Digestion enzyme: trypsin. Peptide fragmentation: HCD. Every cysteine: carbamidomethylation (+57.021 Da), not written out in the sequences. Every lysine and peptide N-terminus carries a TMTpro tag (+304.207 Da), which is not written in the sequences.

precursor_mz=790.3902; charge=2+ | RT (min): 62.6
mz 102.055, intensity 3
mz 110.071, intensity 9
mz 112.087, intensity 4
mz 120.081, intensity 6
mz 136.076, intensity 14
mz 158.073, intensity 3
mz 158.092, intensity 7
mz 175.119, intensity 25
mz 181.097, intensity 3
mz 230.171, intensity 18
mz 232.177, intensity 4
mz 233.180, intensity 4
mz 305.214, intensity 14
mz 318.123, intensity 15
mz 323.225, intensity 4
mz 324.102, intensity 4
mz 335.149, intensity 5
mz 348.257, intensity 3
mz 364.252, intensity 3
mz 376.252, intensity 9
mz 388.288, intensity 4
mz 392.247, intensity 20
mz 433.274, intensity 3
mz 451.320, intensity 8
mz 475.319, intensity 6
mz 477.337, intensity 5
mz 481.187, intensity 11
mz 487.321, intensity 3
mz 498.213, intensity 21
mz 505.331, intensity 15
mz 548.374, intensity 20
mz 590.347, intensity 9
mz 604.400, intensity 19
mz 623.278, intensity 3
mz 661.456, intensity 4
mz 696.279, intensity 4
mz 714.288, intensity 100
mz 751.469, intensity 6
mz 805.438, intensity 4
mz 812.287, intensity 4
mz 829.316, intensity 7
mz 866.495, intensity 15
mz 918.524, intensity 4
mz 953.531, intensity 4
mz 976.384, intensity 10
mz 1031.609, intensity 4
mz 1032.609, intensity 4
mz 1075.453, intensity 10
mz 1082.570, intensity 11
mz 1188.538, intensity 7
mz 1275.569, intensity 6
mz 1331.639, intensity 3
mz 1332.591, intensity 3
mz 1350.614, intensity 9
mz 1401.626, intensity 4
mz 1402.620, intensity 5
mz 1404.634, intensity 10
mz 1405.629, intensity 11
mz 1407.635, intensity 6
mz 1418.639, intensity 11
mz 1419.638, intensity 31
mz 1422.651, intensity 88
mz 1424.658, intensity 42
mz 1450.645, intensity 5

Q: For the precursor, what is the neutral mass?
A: 1578.766 Da, obtained as 2 × (m/z − 1.00728).

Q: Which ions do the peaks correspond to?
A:
y1 175.119
y2 335.149
y3 498.213
y5 714.288
y6 829.316
y7 976.384
y8 1075.453
y9 1188.538
b1 392.247
b2 505.331
b3 604.400
b4 751.469
b5 866.495
b6 953.531
b7 1082.570
y1-NH3 158.092
y2-NH3 318.123
y3-NH3 481.187
y5-H2O 696.279
y6-NH3 812.287
b2-H2O 487.321
a1 364.252
a2 477.337
int(YC) 324.102
imm. E 102.055
imm. R-NH3 112.087
imm. F 120.081
imm. Y 136.076
tag ion 305.214

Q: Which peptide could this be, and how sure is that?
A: SIVFDSEYCR [99%]
Apparently also in the isolation window: AVDSQILPK, 2+, precursor 789.99. Ions: y1 451.320, b2 475.319, y2 548.374, b3 590.347, y3 661.456, b5 805.438, b6 918.524, b7 1031.609